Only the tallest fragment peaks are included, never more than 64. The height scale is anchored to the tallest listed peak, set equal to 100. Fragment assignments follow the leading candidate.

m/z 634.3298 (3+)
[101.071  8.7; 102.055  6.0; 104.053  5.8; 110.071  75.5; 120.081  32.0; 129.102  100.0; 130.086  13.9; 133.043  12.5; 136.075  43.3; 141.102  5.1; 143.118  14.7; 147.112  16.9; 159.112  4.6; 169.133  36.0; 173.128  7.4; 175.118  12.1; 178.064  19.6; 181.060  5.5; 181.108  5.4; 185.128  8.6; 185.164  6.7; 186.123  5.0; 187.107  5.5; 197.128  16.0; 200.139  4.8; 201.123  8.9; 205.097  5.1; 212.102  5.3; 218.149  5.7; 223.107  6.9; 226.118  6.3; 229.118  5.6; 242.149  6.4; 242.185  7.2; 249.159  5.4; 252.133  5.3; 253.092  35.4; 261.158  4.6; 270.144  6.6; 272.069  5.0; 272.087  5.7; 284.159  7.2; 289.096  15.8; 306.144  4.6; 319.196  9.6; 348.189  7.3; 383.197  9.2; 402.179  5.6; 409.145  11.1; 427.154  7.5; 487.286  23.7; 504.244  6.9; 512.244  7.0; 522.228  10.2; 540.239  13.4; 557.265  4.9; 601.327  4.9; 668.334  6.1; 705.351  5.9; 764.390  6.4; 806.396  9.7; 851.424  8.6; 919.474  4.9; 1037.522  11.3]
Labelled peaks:
y1: 147.112
y2: 218.149
y3: 319.196
y5: 487.286
y6: 601.327
y7: 764.390
y8: 851.424
y10: 1037.522
b2: 253.092
b4: 427.154
b5: 540.239
b6: 668.334
b7 2+: 383.197
y1-H2O: 129.102
y1-NH3: 130.086
y2-H2O: 200.139
y2-NH3: 201.123
y4-NH3 2+: 187.107
b4-H2O: 409.145
b5-H2O: 522.228
a5: 512.244
internal-PV-CO: 169.133
internal-PV: 197.128
internal-NP: 212.102
internal-LK: 242.185
internal-PAT-H2O: 252.133
internal-PAT: 270.144
internal-PVS: 284.159
imm H: 110.071
imm Y: 136.075
Peptide call: HDSSLKPVSVSYNPATAK (0.99)
Modified residues: none
Chemical formula: C83H133N23O28
Calculated monoisotopic mass: 1899.9690 Da
Precursor mass error: -0.8 ppm
Share of listed intensity explained: 65%
Bond coverage: 13 of 17
Source protein: Carbonic anhydrase 1 (Ca1, B0BNN3)
Organism: Rattus norvegicus
Order not shown by the fragments: H1-D2, S9-V10, P14-A15

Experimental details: The sample under study is from Rattus norvegicus. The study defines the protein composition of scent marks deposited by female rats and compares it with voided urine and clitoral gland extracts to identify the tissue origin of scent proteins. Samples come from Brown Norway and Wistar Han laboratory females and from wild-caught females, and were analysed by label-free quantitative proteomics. Recorded for this sample: method: nanoLC-MS/MS, data-dependent acquisition, label-free. Protease used: trypsin.